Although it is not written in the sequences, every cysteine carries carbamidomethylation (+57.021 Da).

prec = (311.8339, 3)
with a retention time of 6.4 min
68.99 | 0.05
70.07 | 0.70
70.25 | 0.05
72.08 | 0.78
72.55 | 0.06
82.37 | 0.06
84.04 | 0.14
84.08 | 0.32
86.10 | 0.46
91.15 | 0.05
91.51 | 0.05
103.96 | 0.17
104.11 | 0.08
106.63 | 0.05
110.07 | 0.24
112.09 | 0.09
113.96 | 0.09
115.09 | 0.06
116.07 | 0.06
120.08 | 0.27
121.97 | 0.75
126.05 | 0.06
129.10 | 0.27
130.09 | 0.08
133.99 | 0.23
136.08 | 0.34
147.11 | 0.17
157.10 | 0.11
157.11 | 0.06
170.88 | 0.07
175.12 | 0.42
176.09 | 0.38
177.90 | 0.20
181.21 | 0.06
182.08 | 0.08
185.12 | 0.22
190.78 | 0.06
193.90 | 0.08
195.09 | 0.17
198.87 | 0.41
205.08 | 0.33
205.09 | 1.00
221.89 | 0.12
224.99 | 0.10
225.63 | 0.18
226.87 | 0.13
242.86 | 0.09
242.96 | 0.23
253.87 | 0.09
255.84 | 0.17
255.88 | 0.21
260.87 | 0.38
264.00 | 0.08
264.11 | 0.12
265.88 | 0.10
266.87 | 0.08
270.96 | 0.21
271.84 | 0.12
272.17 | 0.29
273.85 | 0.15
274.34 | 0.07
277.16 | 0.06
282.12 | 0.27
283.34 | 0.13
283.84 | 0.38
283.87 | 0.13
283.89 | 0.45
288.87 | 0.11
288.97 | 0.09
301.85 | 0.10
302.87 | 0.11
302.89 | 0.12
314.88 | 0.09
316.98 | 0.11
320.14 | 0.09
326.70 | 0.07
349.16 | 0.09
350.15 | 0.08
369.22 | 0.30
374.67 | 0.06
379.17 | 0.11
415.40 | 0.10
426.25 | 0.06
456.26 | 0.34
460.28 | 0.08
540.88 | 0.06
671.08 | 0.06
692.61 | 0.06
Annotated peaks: 175.12 [y1], 272.17 [y2], 369.22 [y3], 185.12 [y3(2+)], 456.26 [y4], 195.09 [b2], 282.12 [b3], 379.17 [b4], 157.11 [y1-H2O], 264.11 [b3-H2O], 70.07 [immonium P], 72.08 [immonium V], 110.07 [immonium H], 112.09 [immonium R-NH3]
Candidates:
#1 GHSPVSPPR: 0.99
Modifications: none; Calculated monoisotopic mass: 932.4828 Da; Explained intensity: 26%; Backbone bonds with an ion: 7 of 8; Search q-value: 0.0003; From protein: PGC-1 and ERR-induced regulator in muscle protein 1 (Perm1, Q149B8); Location: 648-656; Species: Mus musculus; Residues the ladder does not order: G1-H2

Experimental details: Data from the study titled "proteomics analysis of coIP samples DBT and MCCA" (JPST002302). Organism: Mus musculus. Sample conditions: genotype: wild type; treatment: IgG control pull-down. The peptides result from digestion with trypsin. Measured on Q Exactive (HCD).